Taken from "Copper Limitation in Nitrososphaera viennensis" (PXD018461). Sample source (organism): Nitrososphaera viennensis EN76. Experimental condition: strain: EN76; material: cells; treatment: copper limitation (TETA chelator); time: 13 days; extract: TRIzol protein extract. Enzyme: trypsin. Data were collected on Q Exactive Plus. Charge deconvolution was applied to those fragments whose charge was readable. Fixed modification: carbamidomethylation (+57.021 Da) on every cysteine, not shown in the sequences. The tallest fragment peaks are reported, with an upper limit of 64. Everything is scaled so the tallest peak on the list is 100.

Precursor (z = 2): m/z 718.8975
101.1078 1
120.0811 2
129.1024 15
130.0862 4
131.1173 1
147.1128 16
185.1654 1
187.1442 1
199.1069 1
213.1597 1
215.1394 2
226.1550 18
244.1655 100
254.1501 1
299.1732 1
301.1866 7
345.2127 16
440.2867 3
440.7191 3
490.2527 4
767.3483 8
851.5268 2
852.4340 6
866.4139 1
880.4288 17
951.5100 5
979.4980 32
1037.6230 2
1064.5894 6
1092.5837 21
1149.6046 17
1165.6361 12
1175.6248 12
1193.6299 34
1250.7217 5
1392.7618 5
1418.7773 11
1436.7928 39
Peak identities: y1 at 147.1128, y2 at 244.1655, y3 at 345.2127, y10 at 1250.7217, b6 at 767.3483, b7 at 880.4288, b7^2 at 440.7191, b8 at 979.4980, b8^2 at 490.2527, b9 at 1092.5837, b10 at 1193.6299, y1-H2O at 129.1024, y1-NH3 at 130.0862, y2-H2O at 226.1550, y4-H2O at 440.2867, b10-H2O at 1175.6248, a7 at 852.4340, a8 at 951.5100, a9 at 1064.5894, a10 at 1165.6361, p at 1436.7928, internal IV-CO at 185.1654, internal LT-CO at 187.1442, internal TP at 199.1069, internal IV at 213.1597, internal LT at 215.1394, K immonium at 101.1078, F immonium at 120.0811
Peptide call: ADRNYFIVLTPK
Chance of being right: 0.99
Other contenders: n/a
Mods: none | Theoretical neutral mass: 1435.7823 Da | Precursor mass error: -1.3 ppm | Matched intensity: 89% | Backbone bonds with an ion: 7 of 11 | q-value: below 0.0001 | Protein: Uncharacterized protein (NVIE_007960, A0A060HN70) | Order not shown by the fragments: A1-D2, R3-F6